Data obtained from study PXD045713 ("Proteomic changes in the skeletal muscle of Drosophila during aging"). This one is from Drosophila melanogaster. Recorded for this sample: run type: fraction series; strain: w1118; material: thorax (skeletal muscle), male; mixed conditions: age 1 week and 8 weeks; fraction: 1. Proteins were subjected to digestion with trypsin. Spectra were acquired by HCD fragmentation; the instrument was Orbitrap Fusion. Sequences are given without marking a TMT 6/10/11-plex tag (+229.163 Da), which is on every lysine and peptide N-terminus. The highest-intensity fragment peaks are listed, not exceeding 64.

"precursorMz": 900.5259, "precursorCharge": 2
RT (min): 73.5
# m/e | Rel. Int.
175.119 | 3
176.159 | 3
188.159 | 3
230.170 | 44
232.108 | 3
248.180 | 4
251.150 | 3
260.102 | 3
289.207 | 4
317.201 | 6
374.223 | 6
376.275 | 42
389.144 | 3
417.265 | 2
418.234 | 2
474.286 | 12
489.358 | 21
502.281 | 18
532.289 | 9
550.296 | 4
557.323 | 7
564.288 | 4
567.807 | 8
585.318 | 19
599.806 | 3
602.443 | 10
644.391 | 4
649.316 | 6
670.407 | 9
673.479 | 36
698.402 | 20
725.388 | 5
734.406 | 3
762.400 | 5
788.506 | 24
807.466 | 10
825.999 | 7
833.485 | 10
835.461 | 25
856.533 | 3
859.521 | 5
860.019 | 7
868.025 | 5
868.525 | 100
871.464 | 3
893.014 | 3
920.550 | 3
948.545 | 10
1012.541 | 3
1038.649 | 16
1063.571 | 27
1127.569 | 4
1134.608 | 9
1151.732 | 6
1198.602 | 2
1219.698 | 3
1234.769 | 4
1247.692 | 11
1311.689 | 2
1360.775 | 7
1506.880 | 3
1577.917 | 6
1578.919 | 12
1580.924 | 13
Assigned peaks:
230.17 tag ion
289.21 a1
317.20 b1
374.22 b2
376.28 y1
474.29 a3
489.36 y2
502.28 b3
564.29 b8^2
585.32 b4-CH4SO
599.81 b9^2
602.44 y3
649.32 b4
673.48 y4
698.40 b5-CH4SO
734.41 a5
762.40 b5
788.51 y5
835.46 b6-CH4SO
868.53 precursor-CH4SO^2
948.55 b7-CH4SO
1012.54 b7
1038.65 y7
1063.57 b8-CH4SO
1127.57 b8
1134.61 b9-CH4SO
1151.73 y8
1198.60 b9
1234.77 y9-CH4SO
1247.69 b10-CH4SO
1311.69 b10
1360.78 b11-CH4SO
Leading candidate: SGQM(+15.99)LHIDALIK
Confidence: near certain
Could also be: none in contention
PTMs: oxidation on M4 | Error: -0.5 ppm | Cleavages seen: 10 of 11 | Protein match: Bent, isoform F (bt, D1YSG0) | Protein positions: 3809-3820 | Stretches of unproven order: H6-I7